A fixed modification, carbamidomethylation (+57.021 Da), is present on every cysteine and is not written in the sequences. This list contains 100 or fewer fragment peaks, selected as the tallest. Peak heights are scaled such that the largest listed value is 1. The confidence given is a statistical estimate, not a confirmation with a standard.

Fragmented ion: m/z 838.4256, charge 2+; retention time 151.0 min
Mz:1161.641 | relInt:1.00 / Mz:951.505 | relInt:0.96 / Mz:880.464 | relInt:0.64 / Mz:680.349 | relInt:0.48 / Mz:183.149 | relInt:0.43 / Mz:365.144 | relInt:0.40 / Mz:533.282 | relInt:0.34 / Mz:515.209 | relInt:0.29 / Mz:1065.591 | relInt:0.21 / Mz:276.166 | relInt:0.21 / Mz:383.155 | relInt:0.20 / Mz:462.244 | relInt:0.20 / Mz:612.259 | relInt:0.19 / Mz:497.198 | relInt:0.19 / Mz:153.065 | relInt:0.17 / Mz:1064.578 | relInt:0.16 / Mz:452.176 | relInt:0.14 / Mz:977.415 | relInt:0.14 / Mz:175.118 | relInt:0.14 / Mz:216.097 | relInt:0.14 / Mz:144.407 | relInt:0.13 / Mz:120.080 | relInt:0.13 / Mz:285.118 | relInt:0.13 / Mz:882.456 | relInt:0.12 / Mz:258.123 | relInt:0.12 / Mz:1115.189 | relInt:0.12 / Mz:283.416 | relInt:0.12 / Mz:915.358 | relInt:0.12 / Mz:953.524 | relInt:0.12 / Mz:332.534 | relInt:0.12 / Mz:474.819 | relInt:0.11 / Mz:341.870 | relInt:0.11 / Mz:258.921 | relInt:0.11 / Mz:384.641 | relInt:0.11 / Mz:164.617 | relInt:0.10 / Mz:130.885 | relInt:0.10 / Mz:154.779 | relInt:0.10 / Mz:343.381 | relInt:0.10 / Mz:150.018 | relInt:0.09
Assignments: y1 = 175.12; y2 = 276.17; y3 = 462.24; y4 = 533.28; y5 = 680.35; y7 = 880.46; y8 = 951.51; y9 = 1064.58; y10 = 1161.64; b5 = 515.21; b6 = 612.26; b4-H2O = 383.16; b5-H2O = 497.20; int. TN = 216.10; int. AW = 258.12; imm F = 120.08
Assignment: [Gln->pyro-Glu]-QTSTNPIASIFAWTR
Match confidence: near certain
PTMs: cyclisation to pyroglutamate on the N-terminus
Molecular formula: C76H114N20O23
Calculated monoisotopic mass: 1674.8366 Da
Mass error: +0.0 ppm
Share of listed intensity explained: 61%
Bond coverage: 9 of 14
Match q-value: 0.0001
Species: Sparus aurata
Neutral mass: 1674.837 Da
Stretches of unproven order: Q1-N5, S9-I10

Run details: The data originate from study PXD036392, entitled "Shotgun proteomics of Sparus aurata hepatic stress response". Biological source: Sparus aurata. Experimental condition: material: liver; trial: overcrowding; time: 54 days. Digest: trypsin. Spectra were acquired on Q Exactive.